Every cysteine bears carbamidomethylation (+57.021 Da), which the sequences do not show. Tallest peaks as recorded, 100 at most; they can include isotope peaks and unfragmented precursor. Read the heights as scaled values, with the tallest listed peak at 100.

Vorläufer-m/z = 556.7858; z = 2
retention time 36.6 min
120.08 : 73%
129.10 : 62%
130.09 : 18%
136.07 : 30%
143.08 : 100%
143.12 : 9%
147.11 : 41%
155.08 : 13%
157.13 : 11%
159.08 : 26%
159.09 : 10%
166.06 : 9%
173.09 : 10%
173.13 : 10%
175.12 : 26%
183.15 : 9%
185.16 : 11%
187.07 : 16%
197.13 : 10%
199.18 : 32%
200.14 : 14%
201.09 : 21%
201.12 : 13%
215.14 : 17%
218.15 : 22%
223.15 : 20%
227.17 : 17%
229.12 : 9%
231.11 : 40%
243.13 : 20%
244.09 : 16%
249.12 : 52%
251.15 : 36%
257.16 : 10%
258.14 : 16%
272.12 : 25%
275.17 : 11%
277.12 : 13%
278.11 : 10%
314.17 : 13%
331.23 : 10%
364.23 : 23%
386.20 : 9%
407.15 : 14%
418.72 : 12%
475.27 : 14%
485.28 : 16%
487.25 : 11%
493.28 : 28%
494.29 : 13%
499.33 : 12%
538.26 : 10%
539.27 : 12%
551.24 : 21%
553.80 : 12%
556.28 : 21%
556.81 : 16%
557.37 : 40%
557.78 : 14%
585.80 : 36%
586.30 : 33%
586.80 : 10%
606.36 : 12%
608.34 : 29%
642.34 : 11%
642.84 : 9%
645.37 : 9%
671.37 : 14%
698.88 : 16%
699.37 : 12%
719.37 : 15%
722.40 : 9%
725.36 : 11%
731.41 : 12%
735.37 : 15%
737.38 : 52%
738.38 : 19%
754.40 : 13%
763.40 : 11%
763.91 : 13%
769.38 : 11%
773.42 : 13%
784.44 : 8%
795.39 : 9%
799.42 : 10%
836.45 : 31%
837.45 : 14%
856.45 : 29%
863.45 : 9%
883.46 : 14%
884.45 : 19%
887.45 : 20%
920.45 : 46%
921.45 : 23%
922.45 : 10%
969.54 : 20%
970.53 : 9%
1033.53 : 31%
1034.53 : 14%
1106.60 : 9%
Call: EFVENYLAK - near certain
Precursor mass error: +1.9 ppm
Matched intensity: 28%
Bond coverage: 6 of 8
Protein match: Protein tost-1 (tost-1, Q18490)
Position in protein: 80-88
Measured neutral mass: 1111.557 Da
Order not fixed by the main ion series: E1-F2, N5-Y6
Fragment annotation:
  147.11 y_1
  218.15 y_2
  331.23 y_3
  608.34 y_5
  737.38 y_6
  836.45 y_7
  418.72 y_7^2
  277.12 b_2
  129.10 y_1-H2O
  130.09 y_1-NH3
  200.14 y_2-H2O
  201.12 y_2-NH3
  719.37 y_6-H2O
  249.12 a_2
  407.15 ENY internal
  120.08 F immonium
  136.07 Y immonium
  738.38 y_6 iso1
  837.45 y_7 iso1

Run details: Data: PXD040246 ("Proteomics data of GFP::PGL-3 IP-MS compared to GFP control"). The biological material was derived from Caenorhabditis elegans. Conditions of this sample: material: embryos; treatment: heat stress (26 °C); extract: GFP-Trap immunoprecipitation. Cleaved with trypsin. Fragmentation was carried out by HCD, with Orbitrap Exploris 480 as the instrument.